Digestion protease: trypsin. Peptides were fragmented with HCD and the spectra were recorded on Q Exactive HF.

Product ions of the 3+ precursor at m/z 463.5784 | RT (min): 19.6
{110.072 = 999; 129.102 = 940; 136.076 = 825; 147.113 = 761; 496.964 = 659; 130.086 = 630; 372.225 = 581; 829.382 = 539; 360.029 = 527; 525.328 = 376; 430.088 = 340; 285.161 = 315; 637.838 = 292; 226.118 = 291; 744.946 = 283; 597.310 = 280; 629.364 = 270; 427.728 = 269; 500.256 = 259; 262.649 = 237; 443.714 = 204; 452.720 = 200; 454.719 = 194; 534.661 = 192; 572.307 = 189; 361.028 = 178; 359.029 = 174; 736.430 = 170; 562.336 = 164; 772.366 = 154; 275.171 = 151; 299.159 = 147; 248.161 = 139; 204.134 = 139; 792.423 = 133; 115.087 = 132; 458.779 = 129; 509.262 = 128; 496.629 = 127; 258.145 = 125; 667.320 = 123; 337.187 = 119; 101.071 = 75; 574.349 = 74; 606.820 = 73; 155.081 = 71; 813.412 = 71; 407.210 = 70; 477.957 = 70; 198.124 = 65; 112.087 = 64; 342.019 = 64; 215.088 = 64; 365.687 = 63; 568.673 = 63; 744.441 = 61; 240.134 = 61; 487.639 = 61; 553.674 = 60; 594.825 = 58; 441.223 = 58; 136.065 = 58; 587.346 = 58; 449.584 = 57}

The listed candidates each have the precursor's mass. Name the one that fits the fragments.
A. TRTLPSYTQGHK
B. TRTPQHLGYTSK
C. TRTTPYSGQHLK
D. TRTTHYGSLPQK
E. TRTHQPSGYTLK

D, i.e. TRTTHYGSLPQK.

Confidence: high
Identified fragments: imm. Q = 101.071, imm. H = 110.072, imm. R-NH3 = 112.087, y1-H2O = 129.102, y1-NH3 = 130.086, imm. Y = 136.076, y1 = 147.113, y2-NH3 = 258.145, y2 = 275.171, b5++ = 299.159, y3 = 372.225, b8-H2O++ = 443.714, b8++ = 452.720, b9-H2O++ = 500.256, b9++ = 509.262, b5 = 597.310, y6 = 629.364, y7 = 792.423